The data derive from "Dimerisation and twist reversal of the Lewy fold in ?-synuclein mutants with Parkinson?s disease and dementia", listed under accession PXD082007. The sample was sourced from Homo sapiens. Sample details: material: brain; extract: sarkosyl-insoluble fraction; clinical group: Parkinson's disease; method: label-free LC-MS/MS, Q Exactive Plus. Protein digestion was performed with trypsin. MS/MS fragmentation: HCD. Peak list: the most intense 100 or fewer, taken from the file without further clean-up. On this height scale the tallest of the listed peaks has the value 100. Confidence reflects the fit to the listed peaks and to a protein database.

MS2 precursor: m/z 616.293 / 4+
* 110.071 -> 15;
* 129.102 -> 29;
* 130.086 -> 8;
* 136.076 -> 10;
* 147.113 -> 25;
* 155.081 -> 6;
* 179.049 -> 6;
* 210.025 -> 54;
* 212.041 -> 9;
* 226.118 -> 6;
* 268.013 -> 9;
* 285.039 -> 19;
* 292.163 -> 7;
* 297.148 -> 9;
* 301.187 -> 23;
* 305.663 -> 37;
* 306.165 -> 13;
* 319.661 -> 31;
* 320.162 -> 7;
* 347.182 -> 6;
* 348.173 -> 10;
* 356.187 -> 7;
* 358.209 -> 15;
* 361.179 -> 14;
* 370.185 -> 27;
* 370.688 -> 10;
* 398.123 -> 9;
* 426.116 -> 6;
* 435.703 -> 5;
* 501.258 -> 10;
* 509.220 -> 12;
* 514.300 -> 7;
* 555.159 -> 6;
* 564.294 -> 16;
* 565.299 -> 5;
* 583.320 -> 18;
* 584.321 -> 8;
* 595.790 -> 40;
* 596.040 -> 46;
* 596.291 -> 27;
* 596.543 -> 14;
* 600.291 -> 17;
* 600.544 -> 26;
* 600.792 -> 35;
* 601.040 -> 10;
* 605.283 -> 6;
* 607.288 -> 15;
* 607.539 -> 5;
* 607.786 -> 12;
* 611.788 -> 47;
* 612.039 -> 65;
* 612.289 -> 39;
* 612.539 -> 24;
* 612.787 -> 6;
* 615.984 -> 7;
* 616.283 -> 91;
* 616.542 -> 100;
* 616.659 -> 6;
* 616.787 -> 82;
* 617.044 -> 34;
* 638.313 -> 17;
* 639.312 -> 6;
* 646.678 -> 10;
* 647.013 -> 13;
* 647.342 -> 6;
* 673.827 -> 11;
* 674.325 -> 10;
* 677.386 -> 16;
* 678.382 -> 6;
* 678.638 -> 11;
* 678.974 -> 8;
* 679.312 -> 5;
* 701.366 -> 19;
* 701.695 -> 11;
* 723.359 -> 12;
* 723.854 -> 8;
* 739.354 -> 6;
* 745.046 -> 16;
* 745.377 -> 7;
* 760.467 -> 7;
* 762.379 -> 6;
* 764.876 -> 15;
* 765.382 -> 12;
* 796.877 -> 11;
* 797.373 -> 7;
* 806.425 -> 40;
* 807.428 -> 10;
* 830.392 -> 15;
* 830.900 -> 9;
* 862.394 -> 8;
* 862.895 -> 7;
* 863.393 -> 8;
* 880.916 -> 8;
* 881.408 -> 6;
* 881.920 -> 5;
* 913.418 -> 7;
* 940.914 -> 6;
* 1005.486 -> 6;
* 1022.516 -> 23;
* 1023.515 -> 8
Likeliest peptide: RSAWHTMM[Oxidation]VSQGRDGYPGAGPGK [highly likely]
Molecular formula: C104H160N34O32S2
Explained intensity: 44%
Bond coverage: 11 of 22
Measured neutral mass: 2461.143 Da
Stretches of unproven order: R1-W4, S10-Y16, P17-G18, P21-G22
Peak identities: 612.039 precursor-NH3 4+ | 611.788 precursor-H2O 4+ | 612.289 precursor-NH3 4+ isotope | 600.792 precursor-CH4SO 4+ 2nd isotope | 319.661 b5 2+ | 129.102 y1-H2O | 370.185 b6 2+ | 600.544 precursor-CH4SO 4+ isotope | 147.113 y1 | 612.539 precursor-NH3 4+ 2nd isotope | 301.187 y3 | 583.320 y7 | 600.291 precursor-CH4SO 4+ | 638.313 b5 | 830.392 y17-CH4SO 2+ | 764.876 y16-CH4SO 2+ | 358.209 y4 | 110.071 immonium H | 361.179 b6-H2O 2+ | 509.220 b8 2+ | 723.359 y15 2+ | 765.382 y16-CH4SO 2+ isotope | 796.877 y16 2+ | 673.827 y14 2+ | 678.638 b18 3+ | 136.076 immonium Y | 601.040 precursor-CH4SO 4+ 3rd isotope | 501.258 b4 | 674.325 y14 2+ isotope | 370.688 b6 2+ isotope | 830.900 y17-CH4SO 2+ isotope | 130.086 y1-NH3 | 723.854 y15 2+ isotope | 862.394 y17 2+ | 584.321 y7 isotope | 678.974 b18 3+ isotope | 863.393 y17 2+ 2nd isotope | 320.162 b5 2+ isotope | 797.373 y16 2+ isotope | 862.895 y17 2+ isotope | 292.163 y7 2+ | 739.354 b6 | 612.787 precursor-NH3 4+ 3rd isotope | 639.312 b5 isotope | 226.118 internal PGA | 435.703 b7 2+ | 679.312 b18 3+ 2nd isotope